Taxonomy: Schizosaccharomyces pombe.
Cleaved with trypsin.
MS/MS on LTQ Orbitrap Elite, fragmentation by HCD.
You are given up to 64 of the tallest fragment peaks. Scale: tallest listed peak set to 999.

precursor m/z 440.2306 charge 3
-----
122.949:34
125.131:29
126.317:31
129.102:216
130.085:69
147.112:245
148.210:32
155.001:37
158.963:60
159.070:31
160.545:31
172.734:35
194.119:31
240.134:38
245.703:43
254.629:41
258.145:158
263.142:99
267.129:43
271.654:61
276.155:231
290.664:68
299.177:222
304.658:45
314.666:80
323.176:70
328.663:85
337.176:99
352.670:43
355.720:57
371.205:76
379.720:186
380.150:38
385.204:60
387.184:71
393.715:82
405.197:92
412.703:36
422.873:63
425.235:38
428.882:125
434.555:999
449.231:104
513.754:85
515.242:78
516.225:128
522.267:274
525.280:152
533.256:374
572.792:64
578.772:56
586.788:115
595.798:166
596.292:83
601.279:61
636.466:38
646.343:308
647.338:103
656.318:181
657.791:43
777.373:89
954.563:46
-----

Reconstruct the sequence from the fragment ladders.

The precursor ion at m/z 440.2306 carries charge 3+, so its neutral mass is 1317.670 Da.

y series, reading in from the C-terminus, initial value water plus a proton (19.018):
y1 147.112: +128.094 = K
y2 276.155: +129.043 = E
y3 405.197: +129.042 = E
y4 533.256: +128.059 = Q
y5 646.343: +113.087 = L/I
y6 777.373: +131.030 = M
Between the last y ion and the whole peptide (MH+): 541.30 = an open gap

Together the steps give (541.30 Da)MLQEEK, with each open stretch written as its mass. L is written for L/I.

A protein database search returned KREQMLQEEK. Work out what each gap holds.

541.30: KREQ, 541.297 by calculation
The whole peptide comes to 1317.671 Da, against 1317.670 measured.

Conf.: 0.99
What each peak is:
147.112 → y1
276.155 → y2
405.197 → y3
533.256 → y4
267.129 → y4^2
646.343 → y5
777.373 → y6
595.798 → y9^2
271.654 → b4^2
337.176 → b5^2
393.715 → b6^2
522.267 → b8^2
586.788 → b9^2
129.102 → y1-H2O
130.085 → y1-NH3
258.145 → y2-H2O
387.184 → y3-H2O
515.242 → y4-H2O
516.225 → y4-NH3
314.666 → y5-H2O^2
525.280 → b4-NH3
263.142 → b4-NH3^2
656.318 → b5-NH3
328.663 → b5-NH3^2
385.204 → b6-NH3^2
449.231 → b7-NH3^2
513.754 → b8-NH3^2
434.555 → precursor-NH3^3